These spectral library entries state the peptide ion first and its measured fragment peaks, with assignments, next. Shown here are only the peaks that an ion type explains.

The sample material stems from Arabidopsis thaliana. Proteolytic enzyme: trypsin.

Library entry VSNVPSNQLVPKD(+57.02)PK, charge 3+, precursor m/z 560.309
147.1121 5 y1
157.0971 4 internal PS-CO
159.1124 7 a2
169.0964 4 b2-H2O
185.0910 5 internal PS
185.1645 8 internal LV-CO
187.1068 9 b2
202.0813 9 internal SN
213.1587 3 internal LV
244.1648 13 y2
283.1387 12 b3-H2O
301.1503 24 b3
372.2233 8 a4
382.2088 3 b4-H2O
398.2018 6 y3-H2O
400.2193 7 b4
416.2091 4 y3
427.1901 8 internal PSNQ
540.2760 10 internal PSNQL
591.8266 3 y10^2+
631.8357 5 y11-NH3^2+
632.3381 5 y11-NH3^2+ isotope
639.3425 13 internal PSNQLV
640.3521 100 y11^2+
689.8842 7 y12^2+
690.3871 8 y12^2+ isotope
740.4286 12 y6
746.9088 5 y13^2+
790.4169 8 y14^2+
853.5186 5 y7
1279.6890 6 y11
Confidence: high, 85%

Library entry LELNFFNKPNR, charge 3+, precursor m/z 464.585
175.1185 37 y1
215.1388 100 a2
228.1339 44 internal LN
234.1227 18 internal NF-CO
243.1339 62 b2
262.1182 13 internal NF
314.6802 11 y5^2+
375.2030 15 internal LNF
386.2143 73 y3
388.2132 14 y6^2+
461.7484 36 y7^2+
510.2601 17 y8-NH3^2+
514.3109 21 y4
518.7703 62 y8^2+
575.3107 90 y9^2+
628.3489 55 y5
630.8283 35 y10-H2O^2+
631.3207 25 y10-NH3^2+
758.3943 12 y6-NH3
775.4193 66 y6
922.4900 35 y7
1036.5233 18 y8
Confidence: very high, 99%

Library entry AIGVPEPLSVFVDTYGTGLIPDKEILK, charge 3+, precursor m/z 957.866
147.1134 6 y1
157.1340 42 a2
183.1497 15 internal PL-CO
185.1291 59 b2
197.1291 7 internal VP
199.1083 16 internal PE-CO
201.1221 5 internal LS
211.1453 11 internal PL
227.1037 27 internal PE
242.1509 100 b3
258.1451 5 internal KE
280.1663 13 internal PLS-H2O
298.1775 16 internal PLS
313.2251 46 a4
324.1574 7 internal PEP
341.1812 5 internal PDK
341.2208 20 b4
397.2474 7 internal PLSV
437.2415 11 internal PEPL
470.2282 9 internal PDKE
502.3260 8 y4
524.2723 9 internal PEPLS
583.3115 16 internal PDKEI
623.3436 11 internal PEPLSV
630.4240 17 y5
643.3840 8 internal PLSVFV
696.3964 26 internal PDKEIL
842.4999 74 y7
1048.0665 9 y19^2+
1125.6886 11 y10
1153.1443 38 y21^2+
1257.6754 7 y23-NH3^2+
1266.1897 51 y23^2+
1283.7612 21 y12
1446.8235 12 y13
1547.8746 8 y14
1548.8745 11 y14 isotope
1662.9000 12 y15
Confidence: very high, 99%